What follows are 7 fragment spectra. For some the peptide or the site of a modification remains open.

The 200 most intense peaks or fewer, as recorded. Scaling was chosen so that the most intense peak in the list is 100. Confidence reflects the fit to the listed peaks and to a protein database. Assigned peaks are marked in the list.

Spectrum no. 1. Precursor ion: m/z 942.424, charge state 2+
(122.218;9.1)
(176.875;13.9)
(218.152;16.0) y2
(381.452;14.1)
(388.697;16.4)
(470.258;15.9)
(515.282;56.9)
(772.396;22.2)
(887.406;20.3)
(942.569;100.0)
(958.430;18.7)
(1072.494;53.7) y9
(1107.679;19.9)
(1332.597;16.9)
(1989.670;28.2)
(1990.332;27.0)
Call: EVPVEEEMQFETAM(+15.99)AK
ID confidence: doubtful
Other candidates: EVPVEEEM(+15.99)QFETAMAK (doubtful)
Same sequence; the site is what is uncertain.
Neutral mass: 1882.833 Da

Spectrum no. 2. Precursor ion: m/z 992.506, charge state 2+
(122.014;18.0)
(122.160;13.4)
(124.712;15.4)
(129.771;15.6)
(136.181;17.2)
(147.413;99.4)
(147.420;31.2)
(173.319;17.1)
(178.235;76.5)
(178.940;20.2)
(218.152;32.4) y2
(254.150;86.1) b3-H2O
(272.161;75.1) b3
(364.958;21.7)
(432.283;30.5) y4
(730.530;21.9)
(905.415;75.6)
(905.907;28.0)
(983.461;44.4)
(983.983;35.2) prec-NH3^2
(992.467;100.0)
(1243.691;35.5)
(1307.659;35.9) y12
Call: IGTIYEGTSNM(+15.99)QLQTIAK
ID confidence: tentative
Neutral mass: 1982.997 Da

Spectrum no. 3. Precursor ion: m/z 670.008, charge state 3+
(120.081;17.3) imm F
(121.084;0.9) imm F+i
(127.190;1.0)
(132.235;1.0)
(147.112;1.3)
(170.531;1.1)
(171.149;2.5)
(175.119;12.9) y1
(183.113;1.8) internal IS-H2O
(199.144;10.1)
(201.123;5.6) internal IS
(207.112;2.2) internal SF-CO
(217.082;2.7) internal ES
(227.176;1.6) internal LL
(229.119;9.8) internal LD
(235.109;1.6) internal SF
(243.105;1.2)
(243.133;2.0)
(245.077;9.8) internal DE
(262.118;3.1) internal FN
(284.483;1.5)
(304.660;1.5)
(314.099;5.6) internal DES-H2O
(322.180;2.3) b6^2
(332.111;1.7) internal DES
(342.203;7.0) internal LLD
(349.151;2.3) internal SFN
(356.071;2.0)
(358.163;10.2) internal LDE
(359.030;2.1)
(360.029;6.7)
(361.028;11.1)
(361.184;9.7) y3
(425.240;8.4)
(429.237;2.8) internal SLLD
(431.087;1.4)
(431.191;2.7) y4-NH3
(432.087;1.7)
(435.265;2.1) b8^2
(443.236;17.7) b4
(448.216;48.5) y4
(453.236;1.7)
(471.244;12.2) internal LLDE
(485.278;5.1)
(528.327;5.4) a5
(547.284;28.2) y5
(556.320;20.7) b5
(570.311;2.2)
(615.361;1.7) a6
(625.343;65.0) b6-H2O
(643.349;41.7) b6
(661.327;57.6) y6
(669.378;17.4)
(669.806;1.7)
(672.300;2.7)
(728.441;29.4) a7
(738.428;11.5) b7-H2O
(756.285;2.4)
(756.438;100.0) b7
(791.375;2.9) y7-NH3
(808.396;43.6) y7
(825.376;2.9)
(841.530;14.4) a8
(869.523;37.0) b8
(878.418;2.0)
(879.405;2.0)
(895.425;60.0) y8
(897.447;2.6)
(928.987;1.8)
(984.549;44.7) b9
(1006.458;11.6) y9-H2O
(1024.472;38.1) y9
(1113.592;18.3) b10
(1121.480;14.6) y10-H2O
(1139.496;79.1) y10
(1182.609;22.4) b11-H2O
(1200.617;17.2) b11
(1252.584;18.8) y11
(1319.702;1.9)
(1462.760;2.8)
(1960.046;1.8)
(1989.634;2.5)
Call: RATNISLLDESFNVSGER
ID confidence: confident
Modified residues: none
Bond coverage: 13 of 17
Neutral mass: 2007.002 Da

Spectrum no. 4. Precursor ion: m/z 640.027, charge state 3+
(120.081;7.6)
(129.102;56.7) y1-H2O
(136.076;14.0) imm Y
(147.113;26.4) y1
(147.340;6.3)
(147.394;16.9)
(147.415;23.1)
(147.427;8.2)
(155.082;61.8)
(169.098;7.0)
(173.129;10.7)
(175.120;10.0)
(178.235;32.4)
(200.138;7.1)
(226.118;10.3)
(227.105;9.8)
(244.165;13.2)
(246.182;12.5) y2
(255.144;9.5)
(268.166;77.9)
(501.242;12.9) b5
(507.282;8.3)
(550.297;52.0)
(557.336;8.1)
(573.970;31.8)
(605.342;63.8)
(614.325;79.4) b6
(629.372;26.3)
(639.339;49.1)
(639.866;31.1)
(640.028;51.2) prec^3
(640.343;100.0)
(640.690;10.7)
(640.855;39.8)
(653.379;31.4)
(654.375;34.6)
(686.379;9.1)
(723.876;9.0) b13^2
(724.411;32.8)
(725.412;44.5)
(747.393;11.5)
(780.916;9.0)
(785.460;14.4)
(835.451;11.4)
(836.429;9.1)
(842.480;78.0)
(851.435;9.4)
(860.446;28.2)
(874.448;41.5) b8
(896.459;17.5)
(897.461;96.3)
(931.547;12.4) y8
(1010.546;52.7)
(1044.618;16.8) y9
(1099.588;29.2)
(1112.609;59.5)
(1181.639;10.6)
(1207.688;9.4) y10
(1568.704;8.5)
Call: RAADSLPYLSKDEIIVK
ID confidence: confident
Modified residues: none
Bond coverage: 8 of 16
Protein: P protein-like isoform X1 (LOC113498458, A0A7E5W0W0)
Neutral mass: 1917.059 Da

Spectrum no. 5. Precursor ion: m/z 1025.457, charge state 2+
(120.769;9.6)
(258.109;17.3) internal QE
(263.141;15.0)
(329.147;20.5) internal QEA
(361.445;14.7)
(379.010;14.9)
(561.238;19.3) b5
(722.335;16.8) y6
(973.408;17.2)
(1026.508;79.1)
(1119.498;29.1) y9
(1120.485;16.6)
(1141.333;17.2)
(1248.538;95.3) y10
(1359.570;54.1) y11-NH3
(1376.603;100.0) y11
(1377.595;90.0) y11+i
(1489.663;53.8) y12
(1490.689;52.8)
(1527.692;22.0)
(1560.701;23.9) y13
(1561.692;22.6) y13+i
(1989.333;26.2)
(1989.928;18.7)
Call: TMQEAIQEFSYTTEESR
ID confidence: fairly confident
Modified residues: none
Bond coverage: 6 of 16
Protein: Tetratricopeptide repeat protein 21B-like (LOC113500604, A0A7E5W9D5)
Neutral mass: 2048.899 Da

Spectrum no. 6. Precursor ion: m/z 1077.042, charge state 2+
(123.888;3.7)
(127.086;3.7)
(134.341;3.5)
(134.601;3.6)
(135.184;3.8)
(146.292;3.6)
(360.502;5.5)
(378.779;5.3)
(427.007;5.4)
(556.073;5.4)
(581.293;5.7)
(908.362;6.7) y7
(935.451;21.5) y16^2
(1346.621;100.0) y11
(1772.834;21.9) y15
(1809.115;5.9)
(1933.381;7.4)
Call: LIGPPDTLPVLEWSETDDR
ID confidence: tentative
Neutral mass: 2152.069 Da

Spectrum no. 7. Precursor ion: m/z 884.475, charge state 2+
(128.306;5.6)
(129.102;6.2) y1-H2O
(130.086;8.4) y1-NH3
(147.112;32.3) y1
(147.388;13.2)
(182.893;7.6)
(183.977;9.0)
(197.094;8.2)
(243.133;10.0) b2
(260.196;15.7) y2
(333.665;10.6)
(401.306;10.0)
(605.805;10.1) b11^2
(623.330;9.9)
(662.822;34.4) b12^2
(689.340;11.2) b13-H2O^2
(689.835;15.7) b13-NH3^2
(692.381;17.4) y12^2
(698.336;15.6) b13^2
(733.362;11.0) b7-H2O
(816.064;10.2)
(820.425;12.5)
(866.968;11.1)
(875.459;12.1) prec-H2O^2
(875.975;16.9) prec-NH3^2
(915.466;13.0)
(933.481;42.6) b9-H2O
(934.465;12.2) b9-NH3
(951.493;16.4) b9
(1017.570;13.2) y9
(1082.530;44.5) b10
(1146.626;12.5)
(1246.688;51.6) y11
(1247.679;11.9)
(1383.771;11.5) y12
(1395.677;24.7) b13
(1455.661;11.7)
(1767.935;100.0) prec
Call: ELAAHTQSIMQNALIK
ID confidence: confident
Modified residues: none
Bond coverage: 11 of 15
Neutral mass: 1766.935 Da

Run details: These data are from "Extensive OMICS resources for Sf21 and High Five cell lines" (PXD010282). The study covers Spodoptera frugiperda and Trichoplusia ni. Proteolysis: trypsin. Multiply charged fragments may be listed at their singly charged m/z, since the data were charge-deconvoluted.